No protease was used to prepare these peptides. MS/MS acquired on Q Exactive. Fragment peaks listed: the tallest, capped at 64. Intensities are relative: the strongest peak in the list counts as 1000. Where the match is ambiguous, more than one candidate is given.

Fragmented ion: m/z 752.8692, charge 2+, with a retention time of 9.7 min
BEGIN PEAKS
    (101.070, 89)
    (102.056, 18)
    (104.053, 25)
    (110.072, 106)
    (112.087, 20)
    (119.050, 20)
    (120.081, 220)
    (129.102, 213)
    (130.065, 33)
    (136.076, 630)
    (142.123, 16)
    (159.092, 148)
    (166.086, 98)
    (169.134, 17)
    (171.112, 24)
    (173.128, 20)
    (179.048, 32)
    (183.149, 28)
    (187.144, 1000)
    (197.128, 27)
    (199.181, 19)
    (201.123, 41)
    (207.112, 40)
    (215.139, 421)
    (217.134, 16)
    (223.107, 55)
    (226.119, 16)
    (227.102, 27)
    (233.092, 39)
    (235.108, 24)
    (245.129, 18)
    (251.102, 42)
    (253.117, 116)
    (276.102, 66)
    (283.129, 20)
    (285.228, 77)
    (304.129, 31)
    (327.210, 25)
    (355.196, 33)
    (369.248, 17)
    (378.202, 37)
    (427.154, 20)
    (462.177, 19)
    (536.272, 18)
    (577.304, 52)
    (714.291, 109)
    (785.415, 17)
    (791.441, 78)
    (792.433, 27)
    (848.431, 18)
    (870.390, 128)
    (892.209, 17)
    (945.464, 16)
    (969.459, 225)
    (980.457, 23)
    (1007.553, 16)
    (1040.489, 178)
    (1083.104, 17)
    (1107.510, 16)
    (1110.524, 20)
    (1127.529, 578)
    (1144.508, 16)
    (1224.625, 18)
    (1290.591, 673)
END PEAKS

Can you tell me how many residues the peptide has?
It has 13 residues.

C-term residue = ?
The residue is phenylalanine (F).

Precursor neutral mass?
The expression (m/z − 1.00728) × 2 evaluates to 1503.724 Da.

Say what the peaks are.
166.086 [y1 +F], 253.117 [y2 +S], 714.291 [y6], 870.390 [y7 +R], 969.459 [y8 +V], 1040.489 [y9 +A], 1127.529 [y10 +S], 1290.591 [y11 +Y], 215.139 [b2 +TL], 378.202 [b3 +Y], 536.272 [b5 +SA], 791.441 [b7 +VR], 235.108 [y2-H2O], 197.128 [b2-H2O], 187.144 [a2], 171.112 [internal AV], 217.134 [internal PF-CO], 223.107 [internal YS-CO], 233.092 [internal YS-H2O], 245.129 [internal PF], 251.102 [internal YS], 462.177 [internal PFGC(+57.02)], 112.087 [Imm-R-NH3], 120.081 [Imm-F], 136.076 [Imm-Y]

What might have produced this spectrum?
TLYSAVRPFGC(+57.02)SF, 0.99

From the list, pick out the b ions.
b2, b3, b5 and b7.